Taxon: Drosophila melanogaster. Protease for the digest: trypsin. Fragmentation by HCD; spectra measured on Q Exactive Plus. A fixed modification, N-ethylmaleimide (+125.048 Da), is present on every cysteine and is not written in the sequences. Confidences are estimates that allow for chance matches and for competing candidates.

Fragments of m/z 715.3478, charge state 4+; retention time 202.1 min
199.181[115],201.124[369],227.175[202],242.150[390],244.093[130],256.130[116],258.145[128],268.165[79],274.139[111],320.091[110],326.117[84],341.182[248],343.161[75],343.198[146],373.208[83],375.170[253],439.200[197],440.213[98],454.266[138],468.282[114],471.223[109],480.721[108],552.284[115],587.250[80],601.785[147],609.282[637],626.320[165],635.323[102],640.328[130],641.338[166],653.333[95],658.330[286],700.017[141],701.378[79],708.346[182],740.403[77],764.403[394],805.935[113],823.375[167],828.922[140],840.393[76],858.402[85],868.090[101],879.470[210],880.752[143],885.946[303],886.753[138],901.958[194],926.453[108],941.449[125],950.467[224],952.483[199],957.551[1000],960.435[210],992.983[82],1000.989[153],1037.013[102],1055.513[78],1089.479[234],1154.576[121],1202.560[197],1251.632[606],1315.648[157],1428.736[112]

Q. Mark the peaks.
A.
* 375.170 = y2
* 609.282 = y4
* 708.346 = y5
* 823.375 = y6
* 960.435 = y7
* 480.721 = y7^2
* 1089.479 = y8
* 1202.560 = y9
* 601.785 = y9^2
* 1315.648 = y10
* 658.330 = y10^2
* 1428.736 = y11
* 764.403 = y12^2
* 828.922 = y13^2
* 885.946 = y14^2
* 950.467 = y15^2
* 1000.989 = y16^2
* 886.753 = y23^3
* 201.124 = b2
* 258.145 = b3
* 468.282 = b5
* 640.328 = b7
* 858.402 = b9
* 840.393 = b9-H2O
* 199.181 = IL-CO internal
* 227.175 = IL internal
* 244.093 = EN internal
* 268.165 = LGP internal
* 320.091 = GDM(+15.99) internal
* 343.161 = NEV internal

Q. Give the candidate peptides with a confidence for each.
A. SLGPLGDM(+15.99)ATENEVILLEHDVPHCK
Certainty: 0.99